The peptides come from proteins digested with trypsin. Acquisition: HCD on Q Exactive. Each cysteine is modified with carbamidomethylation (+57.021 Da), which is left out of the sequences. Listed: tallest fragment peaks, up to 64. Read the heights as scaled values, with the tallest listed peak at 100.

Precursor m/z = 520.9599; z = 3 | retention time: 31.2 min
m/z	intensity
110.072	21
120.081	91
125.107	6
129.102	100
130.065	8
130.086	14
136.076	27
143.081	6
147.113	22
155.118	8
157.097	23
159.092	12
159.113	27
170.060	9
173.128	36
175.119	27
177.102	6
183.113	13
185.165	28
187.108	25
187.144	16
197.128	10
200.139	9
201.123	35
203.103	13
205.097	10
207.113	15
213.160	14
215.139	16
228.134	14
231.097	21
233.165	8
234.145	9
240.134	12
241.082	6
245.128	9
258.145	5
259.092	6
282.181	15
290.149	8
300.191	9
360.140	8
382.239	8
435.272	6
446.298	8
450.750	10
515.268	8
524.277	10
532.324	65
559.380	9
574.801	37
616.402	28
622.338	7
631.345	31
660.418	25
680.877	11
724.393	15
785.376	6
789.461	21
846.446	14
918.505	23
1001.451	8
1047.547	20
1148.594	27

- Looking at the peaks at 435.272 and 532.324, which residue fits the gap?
  Taking the difference yields 97.052, in agreement with proline (P), residue mass 97.053.

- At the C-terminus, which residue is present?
  R = arginine.

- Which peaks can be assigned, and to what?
  120.081 -> immonium F, 159.113 -> int SV-CO, 173.128 -> a2, 175.119 -> y1, 183.113 -> b2-H2O, 185.165 -> int VL-CO, 187.108 -> int SV, 187.144 -> int LT-CO, 197.128 -> int LT-H2O, 201.123 -> b2, 203.103 -> int TE-CO, 213.160 -> int VL, 215.139 -> int LT, 231.097 -> int TE, 240.134 -> int EK-H2O, 241.082 -> int EE-H2O, 245.128 -> int PF, 258.145 -> int EK, 259.092 -> int EE, 282.181 -> b3-H2O, 300.191 -> b3, 360.140 -> int TEE, 435.272 -> y3, 450.750 -> y7-H2O++, 524.277 -> y8++, 532.324 -> y4, 574.801 -> y9++, 622.338 -> y10-H2O++, 631.345 -> y10++, 660.418 -> y5, 680.877 -> y11++, 724.393 -> y12++, 789.461 -> y6, 918.505 -> y7, 1047.547 -> y8, 1148.594 -> y9

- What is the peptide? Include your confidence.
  {"LSVLTEEEKPFLR": 0.99}

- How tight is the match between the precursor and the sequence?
  The mass error is +1.3 ppm, as the calculated m/z is 520.9592.

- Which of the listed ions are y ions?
  y1, y3, y4, y5, y6, y7, y8, y9, y10, y11 and y12.

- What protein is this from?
  Phospholipid/glycerol acyltransferase domain-containing protein (VSAL_II0611, B6ERN2), residues 344 to 356.